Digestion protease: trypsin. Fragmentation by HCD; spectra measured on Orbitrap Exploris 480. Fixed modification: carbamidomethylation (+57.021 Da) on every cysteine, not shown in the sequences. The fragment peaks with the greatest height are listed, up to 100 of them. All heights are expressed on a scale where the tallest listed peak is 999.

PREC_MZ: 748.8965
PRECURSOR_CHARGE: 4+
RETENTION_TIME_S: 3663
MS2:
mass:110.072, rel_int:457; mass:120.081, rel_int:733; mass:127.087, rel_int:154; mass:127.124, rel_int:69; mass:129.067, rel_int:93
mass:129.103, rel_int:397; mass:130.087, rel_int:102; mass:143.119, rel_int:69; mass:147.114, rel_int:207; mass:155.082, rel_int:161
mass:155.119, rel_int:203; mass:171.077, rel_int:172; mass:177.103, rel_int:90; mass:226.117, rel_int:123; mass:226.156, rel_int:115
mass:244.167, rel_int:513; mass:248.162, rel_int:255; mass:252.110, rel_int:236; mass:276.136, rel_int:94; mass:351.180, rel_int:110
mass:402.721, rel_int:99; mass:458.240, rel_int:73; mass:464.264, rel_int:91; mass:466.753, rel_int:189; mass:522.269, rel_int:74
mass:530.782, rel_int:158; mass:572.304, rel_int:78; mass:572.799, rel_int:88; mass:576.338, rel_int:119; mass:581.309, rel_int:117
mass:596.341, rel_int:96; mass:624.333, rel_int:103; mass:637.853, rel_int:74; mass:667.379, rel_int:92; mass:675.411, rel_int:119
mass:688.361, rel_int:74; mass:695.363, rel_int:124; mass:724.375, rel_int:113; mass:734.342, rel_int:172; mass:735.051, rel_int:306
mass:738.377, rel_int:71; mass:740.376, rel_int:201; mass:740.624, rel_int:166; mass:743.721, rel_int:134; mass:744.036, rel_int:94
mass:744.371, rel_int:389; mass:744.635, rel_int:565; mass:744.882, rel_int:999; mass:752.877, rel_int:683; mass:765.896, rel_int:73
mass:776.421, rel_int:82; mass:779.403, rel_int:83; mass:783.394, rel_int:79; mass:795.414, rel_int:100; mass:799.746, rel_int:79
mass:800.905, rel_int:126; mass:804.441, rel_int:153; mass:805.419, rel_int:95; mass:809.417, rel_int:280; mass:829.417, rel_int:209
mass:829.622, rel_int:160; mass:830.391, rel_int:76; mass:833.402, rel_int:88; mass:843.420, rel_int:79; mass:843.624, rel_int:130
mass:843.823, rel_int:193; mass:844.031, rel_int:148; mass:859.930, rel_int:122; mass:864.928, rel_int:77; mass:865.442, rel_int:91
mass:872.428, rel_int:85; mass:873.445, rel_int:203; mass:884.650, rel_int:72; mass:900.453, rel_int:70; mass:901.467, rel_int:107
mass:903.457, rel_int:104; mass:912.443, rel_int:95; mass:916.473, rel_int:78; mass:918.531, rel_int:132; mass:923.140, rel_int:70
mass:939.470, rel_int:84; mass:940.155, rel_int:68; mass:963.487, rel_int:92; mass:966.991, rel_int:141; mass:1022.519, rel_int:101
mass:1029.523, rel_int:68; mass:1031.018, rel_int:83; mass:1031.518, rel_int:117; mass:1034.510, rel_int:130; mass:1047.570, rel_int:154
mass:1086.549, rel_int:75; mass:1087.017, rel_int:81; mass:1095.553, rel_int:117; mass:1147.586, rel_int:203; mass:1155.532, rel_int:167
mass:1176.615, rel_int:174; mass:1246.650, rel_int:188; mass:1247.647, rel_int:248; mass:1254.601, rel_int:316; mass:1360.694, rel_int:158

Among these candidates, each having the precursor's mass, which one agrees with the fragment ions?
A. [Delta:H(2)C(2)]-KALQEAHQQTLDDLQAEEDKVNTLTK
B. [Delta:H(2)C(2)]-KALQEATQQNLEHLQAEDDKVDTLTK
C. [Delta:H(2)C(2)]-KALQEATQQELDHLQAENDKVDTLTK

A, which is [Delta:H(2)C(2)]-KALQEAHQQTLDDLQAEEDKVNTLTK. Count of matched b and y ions: 30 for A, 9 for B and 8 for C.

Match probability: 0.85
Peak labels: 744.882: p-NH3++++ iso1 | 752.877: b13++ | 744.635: p-NH3++++ | 110.072: imm H | 129.103: y1-H2O | 809.417: b14++ | 248.162: y2 | 1247.647: y11 | 147.114: y1 | 873.445: b15++ | 155.119: b1 | 466.753: b8++ | 1176.615: y10 | 530.782: b9++ | 1047.570: y9 | 804.441: b7 | 966.991: y17++ | 918.531: y8 | 800.905: b14-NH3++ | 695.363: b12++ | 859.930: y15++ | 675.411: y6 | 576.338: y5 | 581.309: b10++ | 1031.518: y18++ iso1 | 226.156: b2 | 624.333: y11++ | 130.087: y1-NH3 | 1022.519: y18-NH3++ | 402.721: b7++ | 596.341: b5 | 667.379: b6 | 572.799: b10-NH3++ | 1031.018: y18++ | 1087.017: b19-NH3++ | 799.746: y21+++ | 916.473: y16++ | 572.304: b10-H2O++ | 864.928: b15-NH3++ | 1086.549: y19-NH3++ | 688.361: y12++ | 637.853: b11++ | 522.269: b9-NH3++ | 458.240: b8-NH3++ | 923.140: y24+++ | 900.453: b16-NH3++ | 127.124: a1